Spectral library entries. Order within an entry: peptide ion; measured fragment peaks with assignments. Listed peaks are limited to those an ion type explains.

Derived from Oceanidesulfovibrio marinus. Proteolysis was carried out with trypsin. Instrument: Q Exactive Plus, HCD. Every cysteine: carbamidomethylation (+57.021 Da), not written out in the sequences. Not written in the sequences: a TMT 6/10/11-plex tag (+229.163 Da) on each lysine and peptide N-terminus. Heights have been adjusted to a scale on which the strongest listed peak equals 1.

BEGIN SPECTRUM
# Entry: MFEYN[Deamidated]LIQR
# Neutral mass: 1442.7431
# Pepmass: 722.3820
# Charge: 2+
101.071 = 0.03 [imm. Q]
120.081 = 0.06 [imm. F]
136.076 = 0.07 [imm. Y]
158.092 = 0.04 [y1-NH3]
175.119 = 0.44 [y1]
230.170 = 0.44 [intact tag]
242.149 = 0.03 [internal-IQ]
286.150 = 0.17 [y2-NH3]
303.177 = 0.05 [y2]
333.215 = 0.11 [a1]
361.210 = 0.24 [b1]
399.234 = 0.06 [y3-NH3]
416.261 = 0.07 [y3]
508.279 = 0.07 [b2]
529.345 = 1.00 [y4]
609.324 = 0.04 [a3]
627.346 = 0.03 [y5-NH3]
637.321 = 0.19 [b3]
644.373 = 0.08 [y5]
713.374 = 0.05 [p-H2O++]
713.866 = 0.05 [p-NH3++]
800.387 = 0.08 [b4]
807.435 = 0.09 [y6]
915.412 = 0.52 [b5]
1028.496 = 0.17 [b6]
1083.544 = 0.07 [y8]
1141.579 = 0.07 [b7]
1269.632 = 0.04 [b8]
END SPECTRUM
Conf.: very high

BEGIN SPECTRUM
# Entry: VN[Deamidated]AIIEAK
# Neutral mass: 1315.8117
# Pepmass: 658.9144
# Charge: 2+
102.055 = 0.05 [imm. E]
230.170 = 1.00 [intact tag]
301.243 = 0.19 [a1]
329.238 = 0.27 [b1]
376.275 = 0.58 [y1]
444.265 = 0.54 [b2]
447.312 = 0.33 [y2]
515.302 = 0.29 [b3]
558.344 = 0.12 [y3-H2O]
576.354 = 0.21 [y3]
628.385 = 0.32 [b4]
649.909 = 0.09 [p-H2O++]
689.439 = 0.26 [y4]
741.470 = 0.13 [b5]
802.523 = 0.12 [y5]
870.512 = 0.18 [b6]
873.560 = 0.25 [y6]
941.553 = 0.06 [b7]
988.585 = 0.19 [y7]
END SPECTRUM
Conf.: very high

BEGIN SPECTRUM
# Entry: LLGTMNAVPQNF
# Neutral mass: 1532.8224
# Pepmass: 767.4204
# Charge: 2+
120.081 = 0.35 [imm. F]
166.086 = 0.14 [y1]
230.170 = 0.36 [intact tag]
263.102 = 0.11 [y2-NH3]
280.129 = 0.16 [y2]
315.259 = 0.07 [a1]
340.161 = 0.42 [internal-PQN]
343.254 = 0.22 [b1]
390.177 = 0.12 [y3-H2O]
391.157 = 0.06 [y3-NH3]
408.187 = 0.08 [y3]
456.338 = 0.18 [b2]
488.213 = 0.30 [y4-NH3]
505.240 = 0.89 [y4]
513.359 = 0.06 [b3]
586.412 = 0.11 [a4]
614.407 = 0.17 [b4]
745.449 = 0.14 [b5]
859.491 = 0.42 [b6]
902.534 = 0.14 [a7]
930.528 = 1.00 [b7]
1001.602 = 0.14 [a8]
1029.596 = 0.65 [b8]
END SPECTRUM
Conf.: very high

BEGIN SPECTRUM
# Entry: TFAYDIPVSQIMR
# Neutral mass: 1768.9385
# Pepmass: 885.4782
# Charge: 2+
120.081 = 0.07 [imm. F]
158.092 = 0.06 [y1-NH3]
175.119 = 0.41 [y1]
197.128 = 0.06 [internal-PV]
216.098 = 0.08 [internal-SQ]
230.170 = 0.58 [intact tag]
289.132 = 0.08 [y2-NH3]
303.222 = 0.13 [a1]
331.217 = 0.50 [b1]
402.218 = 0.06 [y3-NH3]
412.219 = 0.07 [internal-PVSQ]
450.291 = 0.07 [a2]
478.286 = 0.29 [b2]
521.329 = 0.05 [a3]
525.304 = 0.05 [internal-PVSQI]
549.324 = 0.35 [b3]
634.334 = 0.05 [y5]
684.393 = 0.05 [a4]
712.385 = 0.13 [b4]
827.413 = 1.00 [b5]
830.456 = 0.39 [y7]
876.472 = 0.17 [p-H2O++]
940.498 = 0.44 [b6]
943.540 = 0.68 [y8]
1058.566 = 0.12 [y9]
1136.624 = 0.06 [b8]
1221.627 = 0.16 [y10]
1292.667 = 0.12 [y11]
1439.734 = 0.16 [y12]
END SPECTRUM
Conf.: very high